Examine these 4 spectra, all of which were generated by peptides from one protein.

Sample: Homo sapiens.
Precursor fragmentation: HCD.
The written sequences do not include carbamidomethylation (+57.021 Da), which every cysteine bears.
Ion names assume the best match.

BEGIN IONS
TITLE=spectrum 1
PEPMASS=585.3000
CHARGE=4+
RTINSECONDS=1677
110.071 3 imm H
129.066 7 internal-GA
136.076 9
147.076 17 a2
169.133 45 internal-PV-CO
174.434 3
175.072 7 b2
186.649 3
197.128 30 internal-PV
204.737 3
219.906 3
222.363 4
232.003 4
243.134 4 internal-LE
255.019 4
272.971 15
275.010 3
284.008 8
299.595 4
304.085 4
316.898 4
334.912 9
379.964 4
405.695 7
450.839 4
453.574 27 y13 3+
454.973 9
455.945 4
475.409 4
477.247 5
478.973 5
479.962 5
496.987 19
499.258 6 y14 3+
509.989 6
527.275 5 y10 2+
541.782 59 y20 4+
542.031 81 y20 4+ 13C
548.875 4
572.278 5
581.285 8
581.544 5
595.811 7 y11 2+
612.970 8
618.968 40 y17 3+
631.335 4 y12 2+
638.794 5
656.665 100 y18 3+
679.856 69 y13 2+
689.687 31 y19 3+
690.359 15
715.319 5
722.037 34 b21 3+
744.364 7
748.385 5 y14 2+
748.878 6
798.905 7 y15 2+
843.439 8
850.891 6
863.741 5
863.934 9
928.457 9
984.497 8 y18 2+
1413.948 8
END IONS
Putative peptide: SSPVLEETHPAHQQGASRPGPR
Posterior probability: 90%

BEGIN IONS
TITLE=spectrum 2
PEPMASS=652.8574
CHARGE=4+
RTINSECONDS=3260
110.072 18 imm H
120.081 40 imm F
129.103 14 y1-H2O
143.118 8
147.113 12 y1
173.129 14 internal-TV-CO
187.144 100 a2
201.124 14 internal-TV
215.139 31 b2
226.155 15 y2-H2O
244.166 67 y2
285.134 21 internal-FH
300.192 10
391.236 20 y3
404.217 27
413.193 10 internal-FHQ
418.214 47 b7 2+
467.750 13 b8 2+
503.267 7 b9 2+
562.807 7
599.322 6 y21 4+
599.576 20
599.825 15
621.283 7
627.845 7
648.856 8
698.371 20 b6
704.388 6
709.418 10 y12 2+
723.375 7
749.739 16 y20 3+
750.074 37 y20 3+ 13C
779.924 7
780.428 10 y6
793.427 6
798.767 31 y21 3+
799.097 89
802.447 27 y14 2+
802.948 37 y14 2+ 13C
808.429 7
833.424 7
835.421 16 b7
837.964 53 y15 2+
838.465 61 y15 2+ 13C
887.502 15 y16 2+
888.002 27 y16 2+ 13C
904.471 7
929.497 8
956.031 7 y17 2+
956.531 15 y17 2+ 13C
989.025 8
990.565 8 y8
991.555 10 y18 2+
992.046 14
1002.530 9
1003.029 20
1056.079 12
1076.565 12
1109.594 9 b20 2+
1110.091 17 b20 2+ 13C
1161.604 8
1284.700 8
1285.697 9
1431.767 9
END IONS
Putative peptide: TLFHQAHVAGETVARPLFLEFPK
Posterior probability: 99%

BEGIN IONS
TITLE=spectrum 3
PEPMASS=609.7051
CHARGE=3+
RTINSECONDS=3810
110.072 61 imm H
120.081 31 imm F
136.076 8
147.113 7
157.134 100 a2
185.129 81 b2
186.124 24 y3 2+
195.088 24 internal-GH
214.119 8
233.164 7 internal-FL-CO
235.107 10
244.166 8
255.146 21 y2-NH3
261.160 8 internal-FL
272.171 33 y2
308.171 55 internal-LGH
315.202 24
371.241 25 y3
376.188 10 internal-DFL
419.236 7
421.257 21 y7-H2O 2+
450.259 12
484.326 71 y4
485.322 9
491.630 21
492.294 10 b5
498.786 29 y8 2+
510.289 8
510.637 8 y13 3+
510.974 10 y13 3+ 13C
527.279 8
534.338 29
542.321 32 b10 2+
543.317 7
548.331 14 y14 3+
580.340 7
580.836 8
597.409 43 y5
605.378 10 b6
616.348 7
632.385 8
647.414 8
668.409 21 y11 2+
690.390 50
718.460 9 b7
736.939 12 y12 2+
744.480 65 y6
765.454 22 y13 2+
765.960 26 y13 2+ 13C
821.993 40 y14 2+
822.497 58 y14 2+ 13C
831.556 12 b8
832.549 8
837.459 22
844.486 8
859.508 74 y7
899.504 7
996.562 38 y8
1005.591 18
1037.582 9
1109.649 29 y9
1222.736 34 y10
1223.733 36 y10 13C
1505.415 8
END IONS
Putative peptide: ALLGHILLHDFLLVPR
Posterior probability: 99%

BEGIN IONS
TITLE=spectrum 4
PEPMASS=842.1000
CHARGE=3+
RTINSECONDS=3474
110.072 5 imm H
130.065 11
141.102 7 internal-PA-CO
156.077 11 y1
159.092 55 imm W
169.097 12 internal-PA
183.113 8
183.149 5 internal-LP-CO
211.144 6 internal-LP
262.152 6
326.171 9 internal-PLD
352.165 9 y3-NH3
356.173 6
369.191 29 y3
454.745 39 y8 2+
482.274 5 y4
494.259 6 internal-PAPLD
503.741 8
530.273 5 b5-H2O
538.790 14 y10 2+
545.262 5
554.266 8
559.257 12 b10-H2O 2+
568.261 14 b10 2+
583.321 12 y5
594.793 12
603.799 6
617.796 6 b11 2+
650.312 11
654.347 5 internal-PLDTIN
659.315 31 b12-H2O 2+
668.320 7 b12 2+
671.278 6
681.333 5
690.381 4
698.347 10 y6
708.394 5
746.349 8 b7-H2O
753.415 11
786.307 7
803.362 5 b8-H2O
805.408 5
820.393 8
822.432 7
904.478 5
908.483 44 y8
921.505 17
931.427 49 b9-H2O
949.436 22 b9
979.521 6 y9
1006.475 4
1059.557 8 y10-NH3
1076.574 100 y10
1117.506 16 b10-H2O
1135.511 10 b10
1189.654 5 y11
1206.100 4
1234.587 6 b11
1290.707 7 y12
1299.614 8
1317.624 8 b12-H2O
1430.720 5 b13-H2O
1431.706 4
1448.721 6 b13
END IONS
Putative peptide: EPAIHSEGQWVTLPAPLDTINVH
Posterior probability: 99%

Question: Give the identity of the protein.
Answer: Lysosomal alpha-glucosidase (GAA, P10253).

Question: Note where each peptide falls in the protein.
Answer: ALLGHILLHDFLLVPR (25-40), SSPVLEETHPAHQQGASRPGPR (45-66), TLFHQAHVAGETVARPLFLEFPK (711-733), EPAIHSEGQWVTLPAPLDTINVH (795-817).

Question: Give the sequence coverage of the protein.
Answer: In residues: 84 of 952, or 9%.